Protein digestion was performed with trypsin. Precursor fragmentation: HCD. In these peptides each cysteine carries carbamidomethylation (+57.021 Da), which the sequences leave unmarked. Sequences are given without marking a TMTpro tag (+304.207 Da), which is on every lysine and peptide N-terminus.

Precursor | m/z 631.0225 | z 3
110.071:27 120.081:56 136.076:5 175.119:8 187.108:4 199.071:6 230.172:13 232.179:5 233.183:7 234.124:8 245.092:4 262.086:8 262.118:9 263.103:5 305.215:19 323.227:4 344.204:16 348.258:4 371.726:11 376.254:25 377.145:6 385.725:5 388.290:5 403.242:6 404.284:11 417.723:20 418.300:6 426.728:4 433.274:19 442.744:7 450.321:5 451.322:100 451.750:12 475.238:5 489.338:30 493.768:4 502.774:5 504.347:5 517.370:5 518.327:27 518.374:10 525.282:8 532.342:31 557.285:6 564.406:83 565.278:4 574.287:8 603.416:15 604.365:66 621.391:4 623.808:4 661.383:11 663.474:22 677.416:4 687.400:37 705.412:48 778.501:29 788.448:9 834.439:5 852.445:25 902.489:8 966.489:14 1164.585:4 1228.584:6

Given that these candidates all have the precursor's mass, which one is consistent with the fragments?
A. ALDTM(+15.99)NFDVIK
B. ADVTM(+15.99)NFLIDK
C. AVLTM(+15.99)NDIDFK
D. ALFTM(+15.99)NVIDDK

A

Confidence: 99%
Peak labels:
m/z 451.322: y(1)
m/z 564.406: y(2)
m/z 604.365: b(3)
m/z 120.081: F immonium
m/z 705.412: b(4)
m/z 687.400: b(4)-H2O
m/z 489.338: b(2)
m/z 778.501: y(4)
m/z 376.254: b(1)
m/z 852.445: b(5)
m/z 663.474: y(3)
m/z 305.215: whole tag
m/z 966.489: b(6)
m/z 788.448: b(5)-CH4SO
m/z 262.118: int(NF)
m/z 234.124: int(NF-CO)
m/z 262.086: int(M(+15.99)N)
m/z 902.489: b(6)-CH4SO
m/z 377.145: int(NFD)
m/z 1228.584: b(8)
m/z 834.439: b(5)-H2O
m/z 263.103: int(FD)
m/z 348.258: a(1)
m/z 677.416: a(4)
m/z 1164.585: b(8)-CH4SO